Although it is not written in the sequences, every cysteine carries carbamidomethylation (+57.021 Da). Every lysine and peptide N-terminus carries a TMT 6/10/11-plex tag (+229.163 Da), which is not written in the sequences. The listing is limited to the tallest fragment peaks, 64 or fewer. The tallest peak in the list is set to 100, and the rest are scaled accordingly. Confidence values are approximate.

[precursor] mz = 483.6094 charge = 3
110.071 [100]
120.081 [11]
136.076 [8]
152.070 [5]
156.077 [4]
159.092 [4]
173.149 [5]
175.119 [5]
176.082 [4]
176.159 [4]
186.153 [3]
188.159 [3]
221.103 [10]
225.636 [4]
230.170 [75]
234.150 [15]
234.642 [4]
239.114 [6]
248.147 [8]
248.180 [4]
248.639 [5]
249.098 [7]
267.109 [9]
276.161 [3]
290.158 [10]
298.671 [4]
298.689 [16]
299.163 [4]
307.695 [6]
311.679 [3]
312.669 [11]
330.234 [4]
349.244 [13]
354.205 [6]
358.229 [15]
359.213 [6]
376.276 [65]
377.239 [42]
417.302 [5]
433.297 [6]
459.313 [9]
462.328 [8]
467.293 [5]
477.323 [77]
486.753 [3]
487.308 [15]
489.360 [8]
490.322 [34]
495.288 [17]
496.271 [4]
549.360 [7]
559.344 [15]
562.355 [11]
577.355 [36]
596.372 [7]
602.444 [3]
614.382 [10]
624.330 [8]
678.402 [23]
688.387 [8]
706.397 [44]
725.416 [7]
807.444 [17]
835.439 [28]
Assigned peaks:
Imm-H	110.071
Imm-F	120.081
internal HT-H2O	221.103
cleaved tag	230.170
internal HT	239.114
internal EH-H2O	249.098
internal EH	267.109
y3-H2O++	298.689
y3++	307.695
a1	349.244
y1	376.276
b1	377.239
y2-H2O	459.313
a2	462.328
y2	477.323
b6++	486.753
b2	490.322
a3	549.360
b3-H2O	559.344
b3	577.355
y3-H2O	596.372
y3	614.382
a4	678.402
b4-H2O	688.387
b4	706.397
y4-H2O	725.416
a5	807.444
b5	835.439
Hits: {"FLSEEHTK": "99%"}
PTMs: only the fixed ones | Elemental formula: C60[13C]8H107N13[15N]2O19 | Calculated monoisotopic mass: 1447.8077 Da | Mass error: -0.9 ppm | Share of listed intensity explained: 75% | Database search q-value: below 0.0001 | Taxon: Mus musculus | Measured neutral mass: 1447.806 Da | Order not fixed by the main ion series: none

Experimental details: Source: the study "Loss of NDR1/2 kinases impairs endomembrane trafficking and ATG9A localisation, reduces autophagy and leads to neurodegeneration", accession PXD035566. The sample analysed here came from Mus musculus. Recorded for this sample: strain: C57BL/6J background; material: hippocampus; time: postnatal day 20; extract: total proteome (phospho-enrichment flow-through), high-pH reversed-phase fraction; tmt mix: 5 control and 5 Ndr1/2 double knockout hippocampi; fraction: high-pH fraction 4. Proteolysis was carried out with trypsin. Instrument: Orbitrap Eclipse; fragmentation: HCD.